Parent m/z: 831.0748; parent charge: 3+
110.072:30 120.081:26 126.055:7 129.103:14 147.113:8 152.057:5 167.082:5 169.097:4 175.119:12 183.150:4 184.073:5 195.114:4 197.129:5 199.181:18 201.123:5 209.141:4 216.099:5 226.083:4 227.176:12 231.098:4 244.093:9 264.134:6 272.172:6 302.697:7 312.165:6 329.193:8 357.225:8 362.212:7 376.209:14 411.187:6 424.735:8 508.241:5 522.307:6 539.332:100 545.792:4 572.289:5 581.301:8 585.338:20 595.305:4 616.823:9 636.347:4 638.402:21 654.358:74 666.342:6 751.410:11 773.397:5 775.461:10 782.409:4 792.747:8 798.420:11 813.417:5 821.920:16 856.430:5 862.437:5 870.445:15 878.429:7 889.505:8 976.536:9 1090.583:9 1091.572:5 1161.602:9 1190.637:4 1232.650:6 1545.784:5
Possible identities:
  ISRLDS[Phospho]PPPTDAANSNHVPLGPR: 99%
Modified residues: phosphorylation on S6
Precursor mass error: +0.4 ppm
Explained intensity: 70%
Bonds covered: 17 of 22
Protein: PWI domain-containing protein (NCU06959, Q7SAJ0)
Labelled peaks:
110.072 30 imm. H
120.081 26 ?
126.055 7 ?
129.103 14 ?
147.113 8 ?
152.057 5 ?
167.082 5 ?
169.097 4 ?
175.119 12 y1
183.150 4 ?
184.073 5 ?
195.114 4 int. PP
197.129 5 int. VP
199.181 18 ?
201.123 5 b2
209.141 4 ?
216.099 5 ?
226.083 4 ?
227.176 12 ?
231.098 4 ?
244.093 9 ?
264.134 6 ?
272.172 6 y2
302.697 7 ?
312.165 6 y3-NH3
329.193 8 y3
357.225 8 b3
362.212 7 ?
376.209 14 b7-H3PO4++
411.187 6 int. PPTD
424.735 8 b8-H3PO4++
508.241 5 int. PPPTD
522.307 6 y5-NH3
539.332 100 y5
545.792 4 y10++
572.289 5 ?
581.301 8 y11++
585.338 20 b5
595.305 4 ?
616.823 9 y12++
636.347 4 ?
638.402 21 y6
654.358 74 b6-H3PO4
666.342 6 ?
751.410 11 b7-H3PO4
773.397 5 y15++
775.461 10 y7
782.409 4 ?
792.747 8 ?
798.420 11 precursor-H3PO4+++
813.417 5 y16-NH3++
821.920 16 y16++
856.430 5 ?
862.437 5 ?
870.445 15 y17++
878.429 7 b17-H3PO4++
889.505 8 y8
976.536 9 y9
1090.583 9 y10
1091.572 5 ?
1161.602 9 y11
1190.637 4 ?
1232.650 6 y12
1545.784 5 y15

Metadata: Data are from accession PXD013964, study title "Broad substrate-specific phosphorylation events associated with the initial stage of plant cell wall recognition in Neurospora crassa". The sample under study is from Neurospora crassa. Sample details: strain: FGSC 2489; genotype: wild type; medium: Vogel's salts, pre-grown on 2% sucrose; treatment: D-xylose; dose: 2 mM; time: 2 minute; extract: IMAC phosphopeptide enrichment. Proteolytic enzyme: trypsin. The instrument used was Q Exactive.